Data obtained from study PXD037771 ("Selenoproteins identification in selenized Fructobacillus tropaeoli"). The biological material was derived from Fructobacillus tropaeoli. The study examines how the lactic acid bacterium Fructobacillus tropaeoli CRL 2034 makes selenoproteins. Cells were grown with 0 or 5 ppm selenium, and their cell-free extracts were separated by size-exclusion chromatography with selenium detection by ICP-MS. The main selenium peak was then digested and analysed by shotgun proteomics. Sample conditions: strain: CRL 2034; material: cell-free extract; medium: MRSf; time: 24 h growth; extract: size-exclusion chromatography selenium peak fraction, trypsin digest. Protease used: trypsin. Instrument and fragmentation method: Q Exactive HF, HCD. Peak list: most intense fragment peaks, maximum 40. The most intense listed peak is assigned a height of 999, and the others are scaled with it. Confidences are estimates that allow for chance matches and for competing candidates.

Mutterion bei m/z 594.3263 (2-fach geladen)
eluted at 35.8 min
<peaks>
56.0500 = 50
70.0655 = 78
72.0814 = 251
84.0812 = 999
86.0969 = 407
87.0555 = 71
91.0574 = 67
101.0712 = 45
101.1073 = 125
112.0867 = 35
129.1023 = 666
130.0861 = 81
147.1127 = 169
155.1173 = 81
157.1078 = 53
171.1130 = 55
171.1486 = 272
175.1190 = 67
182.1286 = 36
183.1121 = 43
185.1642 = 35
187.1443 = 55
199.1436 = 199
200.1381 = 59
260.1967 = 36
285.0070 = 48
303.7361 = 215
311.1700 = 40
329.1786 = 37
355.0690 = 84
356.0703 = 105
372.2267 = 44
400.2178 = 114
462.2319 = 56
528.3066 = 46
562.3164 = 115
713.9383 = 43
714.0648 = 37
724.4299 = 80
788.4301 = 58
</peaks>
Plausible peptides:
1. KAEAPVM(+15.99)NALK	0.99
Error: +0.0 ppm
Bond coverage: 5 of 10
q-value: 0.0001
Source protein: Chaperone protein DnaK (dnaK, A0ABN9YJH5)
Position in protein: 286-296
Residues whose order the peaks leave open: K1-A2, P5-A9
Matched peaks:
- imm P, 70.07
- imm V, 72.08
- imm K-NH3, 84.08
- imm L/I, 86.10
- imm N, 87.06
- a(1), 101.11
- y(1)-H2O, 129.10
- y(1)-NH3, 130.09
- y(1), 147.11
- b(2)-H2O, 182.13
- b(2)-NH3, 183.11
- b(2), 200.14
- y(2), 260.20
- b(3)-H2O, 311.17
- b(3), 329.18
- b(4), 400.22
- y(7)-CH4SO, 724.43
- y(7), 788.43